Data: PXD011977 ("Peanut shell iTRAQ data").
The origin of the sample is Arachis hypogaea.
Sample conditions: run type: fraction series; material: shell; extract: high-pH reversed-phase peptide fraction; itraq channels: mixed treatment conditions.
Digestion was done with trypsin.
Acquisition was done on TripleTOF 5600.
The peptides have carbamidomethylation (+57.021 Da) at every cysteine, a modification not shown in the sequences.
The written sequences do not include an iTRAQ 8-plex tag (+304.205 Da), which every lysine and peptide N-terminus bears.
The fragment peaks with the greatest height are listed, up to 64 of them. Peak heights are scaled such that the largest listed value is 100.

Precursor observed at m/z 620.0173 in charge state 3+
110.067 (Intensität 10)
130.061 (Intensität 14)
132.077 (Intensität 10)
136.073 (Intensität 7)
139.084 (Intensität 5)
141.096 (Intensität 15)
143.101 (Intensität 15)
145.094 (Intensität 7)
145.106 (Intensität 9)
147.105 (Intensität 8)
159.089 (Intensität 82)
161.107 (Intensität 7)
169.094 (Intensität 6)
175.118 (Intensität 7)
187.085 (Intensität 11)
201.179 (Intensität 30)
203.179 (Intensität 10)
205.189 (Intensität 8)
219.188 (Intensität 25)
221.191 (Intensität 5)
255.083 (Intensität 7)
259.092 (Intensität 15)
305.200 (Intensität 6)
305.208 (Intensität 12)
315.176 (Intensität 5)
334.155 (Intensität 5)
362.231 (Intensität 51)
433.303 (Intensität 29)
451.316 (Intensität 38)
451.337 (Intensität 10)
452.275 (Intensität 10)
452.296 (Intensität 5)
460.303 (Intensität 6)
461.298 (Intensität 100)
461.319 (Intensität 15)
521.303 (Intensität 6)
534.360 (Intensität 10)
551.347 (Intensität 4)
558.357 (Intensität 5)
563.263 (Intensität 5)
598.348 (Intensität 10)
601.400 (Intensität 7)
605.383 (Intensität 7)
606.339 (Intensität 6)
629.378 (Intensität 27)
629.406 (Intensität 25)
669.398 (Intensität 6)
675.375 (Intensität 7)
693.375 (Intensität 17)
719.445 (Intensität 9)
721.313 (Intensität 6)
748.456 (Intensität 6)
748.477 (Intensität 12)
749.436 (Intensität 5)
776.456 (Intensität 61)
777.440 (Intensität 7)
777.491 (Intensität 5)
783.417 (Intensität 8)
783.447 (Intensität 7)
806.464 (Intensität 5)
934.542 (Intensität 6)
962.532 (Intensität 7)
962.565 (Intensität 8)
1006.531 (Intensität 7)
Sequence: GVPAFWLNAM(ox)K (0.99)
Elemental formula: C73[13C]14H136N20[15N]2O20S; Mass error: -7.1 ppm; Share of listed intensity explained: 50%; Bond coverage: 10 of 10
Fragment annotation:
mz,ion
159.089,imm. W
305.208,tag ion
334.155,FW internal
362.231,b1
433.303,a2
451.316,y1
461.298,b2
558.357,b3
598.348,y2
629.378,b4
669.398,y3
748.456,a5
776.456,b5
783.417,y4
934.542,a6
962.532,b6